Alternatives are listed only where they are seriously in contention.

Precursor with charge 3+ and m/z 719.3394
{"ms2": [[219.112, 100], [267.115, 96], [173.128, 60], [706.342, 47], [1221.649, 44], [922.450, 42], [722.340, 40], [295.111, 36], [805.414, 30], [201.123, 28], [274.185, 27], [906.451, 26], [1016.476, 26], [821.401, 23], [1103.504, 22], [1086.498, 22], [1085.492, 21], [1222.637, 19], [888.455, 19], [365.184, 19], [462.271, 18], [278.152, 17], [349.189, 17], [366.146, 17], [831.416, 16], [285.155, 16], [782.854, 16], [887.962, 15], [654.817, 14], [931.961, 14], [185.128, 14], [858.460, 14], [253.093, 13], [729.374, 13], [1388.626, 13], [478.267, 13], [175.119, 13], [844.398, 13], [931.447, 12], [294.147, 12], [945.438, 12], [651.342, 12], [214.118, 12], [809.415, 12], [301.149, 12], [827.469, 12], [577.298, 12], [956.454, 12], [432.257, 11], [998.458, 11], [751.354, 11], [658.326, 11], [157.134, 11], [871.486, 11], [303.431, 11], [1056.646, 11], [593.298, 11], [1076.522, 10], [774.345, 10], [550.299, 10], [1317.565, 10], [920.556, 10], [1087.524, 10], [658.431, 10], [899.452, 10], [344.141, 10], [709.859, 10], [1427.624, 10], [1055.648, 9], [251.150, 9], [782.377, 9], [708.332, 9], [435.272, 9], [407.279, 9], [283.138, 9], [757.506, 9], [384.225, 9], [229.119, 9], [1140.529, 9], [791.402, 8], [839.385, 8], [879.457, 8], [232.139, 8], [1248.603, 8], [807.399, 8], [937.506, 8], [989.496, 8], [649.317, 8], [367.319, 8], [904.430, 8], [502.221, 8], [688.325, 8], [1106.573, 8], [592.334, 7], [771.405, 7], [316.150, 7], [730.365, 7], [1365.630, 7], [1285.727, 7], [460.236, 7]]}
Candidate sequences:
#1 YMALLHDTASM[Oxidation]TVEDLAMK (0.65)
#2 YMALLHDTASMTVEDLAM[Oxidation]K (0.30)
Peak identities for the leading candidate:
mz,ion
278.152,y2
349.189,y3
462.271,y4
577.298,y5
706.342,y6
805.414,y7
906.451,y8
1140.529,y10
1427.624,y13
782.854,y14(2+)
839.385,y15(2+)
931.447,y17(2+)
295.111,b2
366.146,b3
729.374,b6
365.184,b6(2+)
844.398,b7
945.438,b8
1016.476,b9
1103.504,b10
904.430,b16(2+)
688.325,y6-H2O
888.455,y8-H2O
989.496,y9-CH4SO
1076.522,y10-CH4SO
1248.603,y12-CH4SO
774.345,y14-NH3(2+)
899.452,y17-CH4SO(2+)
922.450,y17-H2O(2+)
998.458,b9-H2O
1085.492,b10-H2O
267.115,a2
344.141,int VED
435.272,int ALLH
1086.498,b10-H2O+i

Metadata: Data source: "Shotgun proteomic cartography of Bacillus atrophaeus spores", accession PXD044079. This sample is of Bacillus atrophaeus ATCC 9372 origin. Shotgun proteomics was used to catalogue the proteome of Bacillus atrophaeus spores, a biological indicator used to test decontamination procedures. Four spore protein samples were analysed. Sample conditions: strain: ATCC 9372; material: spores; extract: SDS-PAGE single band, trypsin digest. Cleavage enzyme: trypsin. What were the spectra measured on? Q Exactive HF.